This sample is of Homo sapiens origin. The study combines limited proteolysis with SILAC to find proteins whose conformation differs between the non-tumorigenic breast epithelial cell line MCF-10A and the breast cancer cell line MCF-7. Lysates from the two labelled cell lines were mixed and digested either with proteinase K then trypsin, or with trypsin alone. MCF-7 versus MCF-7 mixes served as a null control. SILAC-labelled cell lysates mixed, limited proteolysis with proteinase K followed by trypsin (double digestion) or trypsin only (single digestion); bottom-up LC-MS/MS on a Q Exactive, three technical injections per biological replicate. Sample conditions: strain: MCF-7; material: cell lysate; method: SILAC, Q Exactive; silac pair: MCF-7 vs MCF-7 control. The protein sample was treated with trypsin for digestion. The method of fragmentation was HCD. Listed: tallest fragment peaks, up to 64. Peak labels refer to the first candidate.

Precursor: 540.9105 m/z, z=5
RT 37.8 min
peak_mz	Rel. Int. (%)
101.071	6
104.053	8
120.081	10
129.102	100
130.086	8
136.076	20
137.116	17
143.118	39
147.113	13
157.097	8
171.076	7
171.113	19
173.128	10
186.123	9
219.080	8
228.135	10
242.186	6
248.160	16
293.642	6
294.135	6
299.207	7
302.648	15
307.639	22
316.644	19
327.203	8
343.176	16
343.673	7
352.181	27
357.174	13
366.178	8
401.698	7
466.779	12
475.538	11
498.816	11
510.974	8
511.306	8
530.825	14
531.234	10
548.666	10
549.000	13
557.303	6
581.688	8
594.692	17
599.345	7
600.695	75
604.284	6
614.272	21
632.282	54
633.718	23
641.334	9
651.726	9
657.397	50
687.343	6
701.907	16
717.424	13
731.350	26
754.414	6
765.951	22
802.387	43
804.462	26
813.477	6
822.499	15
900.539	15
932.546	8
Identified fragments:
147.113  y1
248.160  y2
717.424  y8
804.462  y9
932.546  y10
466.779  y10^2
530.825  y11^2
701.907  y14^2
765.951  y15^2
510.974  y15^3
822.499  y16^2
548.666  y16^3
581.688  y17^3
900.539  y18^2
600.695  y18^3
633.718  y19^3
657.397  y20^3
531.234  b4
632.282  b5
316.644  b5^2
731.350  b6
366.178  b6^2
802.387  b7
401.698  b7^2
129.102  y1-H2O
130.086  y1-NH3
614.272  b5-H2O
307.639  b5-H2O^2
357.174  b6-H2O^2
219.080  a2
604.284  a5
143.118  int. VA-CO
157.097  int. VG
171.113  int. VA
186.123  int. GK
228.135  int. AVG
242.186  int. IK
327.203  int. VAVG
101.071  Imm-Q
104.053  Imm-M
511.306  y15^3 isotope
549.000  y16^3 isotope
Peptide call: DMRQTVAVGVIKNVEKKSGGAGKVTK
Posterior probability: 99%
Elemental formula: C115H206N36O36S; Theoretical neutral mass: 2699.5116 Da; Share of listed intensity explained: 78%; Bond coverage: 15 of 25; Source protein: Elongation factor 1-alpha 2 (EEF1A2, Q05639); Species: Homo sapiens; Order taken from the database: D1-Q4, N13-E15, G19-V24